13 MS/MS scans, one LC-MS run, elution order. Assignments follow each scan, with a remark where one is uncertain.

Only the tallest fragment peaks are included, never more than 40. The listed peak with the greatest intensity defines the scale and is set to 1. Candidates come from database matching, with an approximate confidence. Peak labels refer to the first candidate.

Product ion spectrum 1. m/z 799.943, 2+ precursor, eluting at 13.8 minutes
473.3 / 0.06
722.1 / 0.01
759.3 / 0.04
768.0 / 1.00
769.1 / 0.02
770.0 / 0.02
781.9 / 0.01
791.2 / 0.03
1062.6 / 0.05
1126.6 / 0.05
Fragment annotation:
mz,ion
473.3,y4
791.2,precursor-H2O²⁺
1126.6,b6
Possible peptides: {"[+229.1629]-YK[+229.1629]M[+15.9949]GGDIANR": "60%", "anything else": "40%"}

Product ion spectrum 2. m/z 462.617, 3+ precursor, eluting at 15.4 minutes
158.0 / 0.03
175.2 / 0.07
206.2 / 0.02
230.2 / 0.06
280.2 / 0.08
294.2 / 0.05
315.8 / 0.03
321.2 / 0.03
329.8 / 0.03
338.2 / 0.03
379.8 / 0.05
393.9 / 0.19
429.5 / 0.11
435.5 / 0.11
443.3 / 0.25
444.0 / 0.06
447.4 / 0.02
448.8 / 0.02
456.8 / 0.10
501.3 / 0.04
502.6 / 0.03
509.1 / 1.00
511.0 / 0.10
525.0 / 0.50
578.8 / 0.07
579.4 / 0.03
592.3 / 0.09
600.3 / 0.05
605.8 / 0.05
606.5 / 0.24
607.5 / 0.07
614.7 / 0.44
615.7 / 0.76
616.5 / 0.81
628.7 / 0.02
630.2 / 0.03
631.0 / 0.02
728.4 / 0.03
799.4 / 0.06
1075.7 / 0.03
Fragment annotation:
mz,ion
175.2,y1
294.2,b1²⁺
321.2,y2-NH3
329.8,b2²⁺
338.2,y2
393.9,b3²⁺
443.3,b4²⁺
456.8,precursor-H2O³⁺
501.3,y3
525.0,b5²⁺
600.3,y4
606.5,b6²⁺
728.4,y5
799.4,y6
Possible peptides: {"[+229.1629]-K[+229.1629]AQVYYR": "99%"}
Residues whose order the peaks leave open: none

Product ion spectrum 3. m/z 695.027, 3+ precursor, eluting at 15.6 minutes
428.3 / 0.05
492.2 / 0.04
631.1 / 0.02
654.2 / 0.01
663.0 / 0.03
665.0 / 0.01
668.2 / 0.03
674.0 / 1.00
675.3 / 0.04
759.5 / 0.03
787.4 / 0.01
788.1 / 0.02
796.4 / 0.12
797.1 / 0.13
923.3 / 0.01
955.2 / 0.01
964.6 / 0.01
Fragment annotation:
mz,ion
492.2,b2
663.0,b9²⁺
759.5,y6
796.4,y13²⁺
Possible peptides: {"[+229.1629]-M[+15.9949]DERPIHAEPQYPVR": "90%"}
Residues whose order the peaks leave open: M1-D2, E3-E9, P10-R15

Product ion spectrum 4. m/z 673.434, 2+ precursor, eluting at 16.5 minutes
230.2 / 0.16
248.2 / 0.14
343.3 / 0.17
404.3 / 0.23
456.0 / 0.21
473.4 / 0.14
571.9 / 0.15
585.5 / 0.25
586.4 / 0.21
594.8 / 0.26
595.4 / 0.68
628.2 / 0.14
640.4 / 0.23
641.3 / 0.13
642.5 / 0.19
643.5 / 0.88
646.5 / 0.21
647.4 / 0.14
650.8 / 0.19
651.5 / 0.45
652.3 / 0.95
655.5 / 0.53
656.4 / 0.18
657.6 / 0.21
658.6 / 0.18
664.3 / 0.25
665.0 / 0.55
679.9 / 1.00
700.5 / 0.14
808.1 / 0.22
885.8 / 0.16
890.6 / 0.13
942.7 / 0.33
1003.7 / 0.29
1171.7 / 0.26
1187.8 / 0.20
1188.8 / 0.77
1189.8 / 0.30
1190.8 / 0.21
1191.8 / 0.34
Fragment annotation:
mz,ion
343.3,b1
404.3,y3
664.3,precursor-H2O²⁺
890.6,y5
942.7,b4
1003.7,y6
1171.7,b6
Possible peptides: {"[+229.1629]-IIK[+229.1629]ETQR": "90%"}
Residues whose order the peaks leave open: K3-E4, T5-Q6

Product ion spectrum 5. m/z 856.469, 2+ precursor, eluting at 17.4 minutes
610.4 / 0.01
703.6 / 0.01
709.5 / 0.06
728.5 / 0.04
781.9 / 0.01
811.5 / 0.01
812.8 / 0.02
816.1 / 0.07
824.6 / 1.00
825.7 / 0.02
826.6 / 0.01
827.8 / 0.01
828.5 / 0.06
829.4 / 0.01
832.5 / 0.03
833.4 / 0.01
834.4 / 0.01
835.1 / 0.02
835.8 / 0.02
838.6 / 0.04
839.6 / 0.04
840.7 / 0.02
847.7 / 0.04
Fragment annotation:
mz,ion
832.5,y5
833.4,y5+i
Possible peptides: {"[+229.1629]-M[+15.9949]VQFEENGRK[+229.1629]": "60%", "anything else": "40%"}

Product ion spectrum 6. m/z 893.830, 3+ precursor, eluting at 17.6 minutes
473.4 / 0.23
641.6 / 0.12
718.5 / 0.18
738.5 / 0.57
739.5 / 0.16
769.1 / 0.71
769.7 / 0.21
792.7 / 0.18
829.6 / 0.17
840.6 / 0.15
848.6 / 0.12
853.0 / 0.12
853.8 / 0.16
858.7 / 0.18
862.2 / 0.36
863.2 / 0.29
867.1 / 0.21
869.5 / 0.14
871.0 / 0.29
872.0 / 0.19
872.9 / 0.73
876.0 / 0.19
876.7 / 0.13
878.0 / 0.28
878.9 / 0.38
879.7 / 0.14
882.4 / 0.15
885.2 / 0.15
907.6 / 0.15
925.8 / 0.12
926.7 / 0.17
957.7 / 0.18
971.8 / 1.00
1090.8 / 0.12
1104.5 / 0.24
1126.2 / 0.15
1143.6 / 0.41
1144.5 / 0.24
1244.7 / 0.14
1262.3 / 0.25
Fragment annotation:
mz,ion
473.4,y2
641.6,y4
718.5,y10²⁺
738.5,y5
739.5,y5+i
769.1,y11²⁺
829.6,b6
862.2,y13²⁺
869.5,b14-H2O²⁺
878.9,b14²⁺
957.7,b8
971.8,b16²⁺
1104.5,b19²⁺
1143.6,b10
1144.5,b10+i
1244.7,b11
Possible peptides: {"[+229.1629]-EAAAQEAGADTPGK[+229.1629]GEPPAPK[+229.1629]": "90%"}
Residues whose order the peaks leave open: E1-E6, A7-G8, A9-D10, P12-K14, G15-E16, P18-A19, P20-K21

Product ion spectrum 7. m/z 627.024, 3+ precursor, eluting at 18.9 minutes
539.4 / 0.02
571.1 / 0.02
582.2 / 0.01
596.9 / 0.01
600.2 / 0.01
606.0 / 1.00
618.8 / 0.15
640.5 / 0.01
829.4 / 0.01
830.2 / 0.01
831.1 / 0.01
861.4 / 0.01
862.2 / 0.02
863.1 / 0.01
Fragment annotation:
mz,ion
539.4,y2
Possible peptides: {"[+229.1629]-M[+15.9949]NRPAPVEVTYK[+229.1629]": "90%"}
Residues whose order the peaks leave open: M1-T10, Y11-K12

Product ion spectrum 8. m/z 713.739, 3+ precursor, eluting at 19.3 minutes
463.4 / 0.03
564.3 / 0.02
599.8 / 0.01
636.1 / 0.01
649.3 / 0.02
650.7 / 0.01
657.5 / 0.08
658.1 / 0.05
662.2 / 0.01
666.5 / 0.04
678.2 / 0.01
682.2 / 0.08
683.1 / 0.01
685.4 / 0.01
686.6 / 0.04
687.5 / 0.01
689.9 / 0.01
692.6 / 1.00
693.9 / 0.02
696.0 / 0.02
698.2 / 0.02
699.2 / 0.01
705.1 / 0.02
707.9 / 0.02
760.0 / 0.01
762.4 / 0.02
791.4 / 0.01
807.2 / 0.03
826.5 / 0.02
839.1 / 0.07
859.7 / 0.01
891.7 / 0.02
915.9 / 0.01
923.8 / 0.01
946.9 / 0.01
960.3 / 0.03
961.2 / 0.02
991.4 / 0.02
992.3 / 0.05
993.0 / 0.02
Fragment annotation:
mz,ion
463.4,y2
657.5,b4 or b8²⁺
707.9,precursor-H2O³⁺
826.5,y5
839.1,b11²⁺
891.7,y12²⁺
Possible peptides: {"[+229.1629]-QAEVLK[+229.1629]ADM[+15.9949]TDSK[+229.1629]": "90%"}
Residues whose order the peaks leave open: A2-D8, M9-D11, S12-K13

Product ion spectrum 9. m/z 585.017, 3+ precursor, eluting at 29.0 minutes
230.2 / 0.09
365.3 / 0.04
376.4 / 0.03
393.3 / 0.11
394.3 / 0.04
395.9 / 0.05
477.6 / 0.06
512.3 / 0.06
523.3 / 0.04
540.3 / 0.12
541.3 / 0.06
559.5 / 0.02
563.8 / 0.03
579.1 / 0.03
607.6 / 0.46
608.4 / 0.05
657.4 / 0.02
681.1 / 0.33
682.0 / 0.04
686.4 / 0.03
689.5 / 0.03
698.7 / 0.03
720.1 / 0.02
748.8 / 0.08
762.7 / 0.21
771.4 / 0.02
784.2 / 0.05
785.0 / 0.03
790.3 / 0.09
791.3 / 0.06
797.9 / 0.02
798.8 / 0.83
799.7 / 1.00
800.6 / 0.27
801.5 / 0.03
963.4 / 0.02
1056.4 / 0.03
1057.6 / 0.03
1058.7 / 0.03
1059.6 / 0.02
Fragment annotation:
mz,ion
365.3,a1
376.4,y1
393.3,b1
394.3,b1+i
395.9,y3²⁺
477.6,y4²⁺
512.3,a2
540.3,b2
579.1,precursor-H2O³⁺
607.6,y6²⁺
681.1,y7²⁺
689.5,b7²⁺
790.3,y3
791.3,y3+i
963.4,b5
Possible peptides: {"[+229.1629]-YFPYYGK[+229.1629]K[+229.1629]": "98%"}
Residues whose order the peaks leave open: P3-Y4, G6-K7

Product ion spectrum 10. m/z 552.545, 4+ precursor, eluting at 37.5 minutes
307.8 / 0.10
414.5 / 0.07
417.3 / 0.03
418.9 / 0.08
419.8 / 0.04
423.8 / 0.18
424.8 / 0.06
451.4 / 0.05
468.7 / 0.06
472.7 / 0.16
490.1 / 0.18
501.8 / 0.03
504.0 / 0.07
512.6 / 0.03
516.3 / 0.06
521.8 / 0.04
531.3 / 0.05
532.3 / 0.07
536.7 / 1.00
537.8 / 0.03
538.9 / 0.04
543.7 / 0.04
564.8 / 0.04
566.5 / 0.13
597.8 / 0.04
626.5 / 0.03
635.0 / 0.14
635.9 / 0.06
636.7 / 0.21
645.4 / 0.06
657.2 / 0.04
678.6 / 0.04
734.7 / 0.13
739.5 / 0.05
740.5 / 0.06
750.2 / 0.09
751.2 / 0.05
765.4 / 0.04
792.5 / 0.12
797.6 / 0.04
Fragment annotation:
mz,ion
307.8,b3²⁺
417.3,y3
423.8,b8³⁺
472.7,b9³⁺
516.3,y4
538.9,y8²⁺
566.5,b7²⁺
635.0,b8²⁺
645.4,y5
792.5,y6
797.6,y12²⁺
Possible peptides: {"[+229.1629]-RLDLFQEHM[+15.9949]FEVLER": "99%"}
Residues whose order the peaks leave open: R1-D3, L4-E7, L13-R15

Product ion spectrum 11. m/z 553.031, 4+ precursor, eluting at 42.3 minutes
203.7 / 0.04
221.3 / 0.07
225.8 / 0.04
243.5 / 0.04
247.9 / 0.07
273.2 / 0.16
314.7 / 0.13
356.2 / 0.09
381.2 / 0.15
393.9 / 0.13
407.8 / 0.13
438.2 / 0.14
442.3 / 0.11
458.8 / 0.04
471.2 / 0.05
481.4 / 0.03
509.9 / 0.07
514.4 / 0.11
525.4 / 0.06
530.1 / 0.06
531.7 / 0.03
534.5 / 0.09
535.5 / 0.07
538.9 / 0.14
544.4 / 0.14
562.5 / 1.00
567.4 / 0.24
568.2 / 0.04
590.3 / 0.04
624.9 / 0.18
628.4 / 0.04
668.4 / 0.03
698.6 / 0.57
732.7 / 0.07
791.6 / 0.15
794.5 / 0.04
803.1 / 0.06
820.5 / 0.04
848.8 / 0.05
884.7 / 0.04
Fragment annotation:
mz,ion
314.7,b3²⁺
407.8,b4²⁺
442.3,y4
481.4,b5²⁺
509.9,y8²⁺
514.4,b2
538.9,b6²⁺
567.4,y9²⁺
624.9,y10²⁺
628.4,b3
698.6,y11²⁺
791.6,y12²⁺ or y6
803.1,b10²⁺
848.8,y13²⁺
884.7,b11²⁺
Possible peptides: {"[+229.1629]-FHNWFDDRAWYPLGR": "99%"}
Residues whose order the peaks leave open: F1-H2, R8-W10, P12-R15

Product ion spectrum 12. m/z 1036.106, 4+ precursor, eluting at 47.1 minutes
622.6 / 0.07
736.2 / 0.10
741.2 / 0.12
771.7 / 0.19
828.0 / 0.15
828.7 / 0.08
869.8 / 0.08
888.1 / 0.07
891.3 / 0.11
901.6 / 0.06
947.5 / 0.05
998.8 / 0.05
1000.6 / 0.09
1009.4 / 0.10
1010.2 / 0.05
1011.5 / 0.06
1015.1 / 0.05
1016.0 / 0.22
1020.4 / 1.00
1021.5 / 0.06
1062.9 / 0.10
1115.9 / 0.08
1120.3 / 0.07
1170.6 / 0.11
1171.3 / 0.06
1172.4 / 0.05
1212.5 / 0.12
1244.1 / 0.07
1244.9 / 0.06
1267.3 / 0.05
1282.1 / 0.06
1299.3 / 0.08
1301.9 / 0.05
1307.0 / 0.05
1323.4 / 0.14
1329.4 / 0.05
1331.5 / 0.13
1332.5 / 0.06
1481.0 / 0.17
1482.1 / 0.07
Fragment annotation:
mz,ion
622.6,b7²⁺
736.2,b9²⁺
741.2,y11²⁺
771.7,b10²⁺
1016.0,b5
1062.9,y17²⁺
1115.9,b16-H2O²⁺
1120.3,y18²⁺
1244.1,b7
1282.1,b19²⁺
1331.5,b20²⁺
1481.0,y11
1482.1,y11+i
Possible peptides: {"[+229.1629]-LVESK[+229.1629]VELNALM[+15.9949]TDETISNVPILILGNK[+229.1629]IDR": "99%"}
Residues whose order the peaks leave open: L1-K5, V6-E7, L8-N9, L11-T13, E15-N19, P21-R31

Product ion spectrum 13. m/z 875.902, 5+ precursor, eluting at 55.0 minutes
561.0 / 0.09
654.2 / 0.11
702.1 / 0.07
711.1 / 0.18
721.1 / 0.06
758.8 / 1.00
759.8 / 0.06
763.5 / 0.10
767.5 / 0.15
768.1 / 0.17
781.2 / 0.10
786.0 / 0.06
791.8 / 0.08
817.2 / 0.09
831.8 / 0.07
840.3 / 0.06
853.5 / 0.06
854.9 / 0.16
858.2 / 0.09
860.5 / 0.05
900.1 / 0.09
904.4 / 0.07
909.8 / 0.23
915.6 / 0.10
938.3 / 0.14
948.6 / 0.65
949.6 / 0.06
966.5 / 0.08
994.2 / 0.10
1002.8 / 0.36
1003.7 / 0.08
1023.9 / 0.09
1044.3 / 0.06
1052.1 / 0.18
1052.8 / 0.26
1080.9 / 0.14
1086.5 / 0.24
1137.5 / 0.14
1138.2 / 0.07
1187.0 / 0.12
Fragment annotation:
mz,ion
561.0,y5²⁺
654.2,y6²⁺
711.1,y7²⁺
763.5,y4
767.5,y8²⁺
781.2,b10²⁺
817.2,y9²⁺
831.8,b11²⁺
909.8,b13²⁺
938.3,y11²⁺
1002.8,y12²⁺
1023.9,b15²⁺
1052.1,y13²⁺
1080.9,b16²⁺
1137.5,b17²⁺
1187.0,b18²⁺
Possible peptides: {"[+229.1629]-VLESLGK[+229.1629]DFLTGVLDNLVEQNVLNWK[+229.1629]EEEK[+229.1629]": "99%"}
Residues whose order the peaks leave open: V1-L10, G12-V13, L14-D15, Q20-N21, E27-K30

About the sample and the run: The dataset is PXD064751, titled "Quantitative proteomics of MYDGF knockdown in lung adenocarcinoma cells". The sample is from Homo sapiens. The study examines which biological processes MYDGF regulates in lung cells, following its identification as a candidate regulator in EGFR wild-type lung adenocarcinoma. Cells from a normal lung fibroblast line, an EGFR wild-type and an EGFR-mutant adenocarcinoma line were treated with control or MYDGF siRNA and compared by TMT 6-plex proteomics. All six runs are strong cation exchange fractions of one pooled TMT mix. Protein in TEABC, TCEP reduction, MMTS alkylation, trypsin digestion, TMT 6-plex labelling and pooling; SCX fractionation then nano reversed-phase C18 LC-MS/MS on an Orbitrap Fusion Lumos. The protein sample was treated with trypsin for digestion. Data were collected with CID fragmentation on Orbitrap Fusion Lumos. Expect fragment mass errors of up to 0.5 m/z.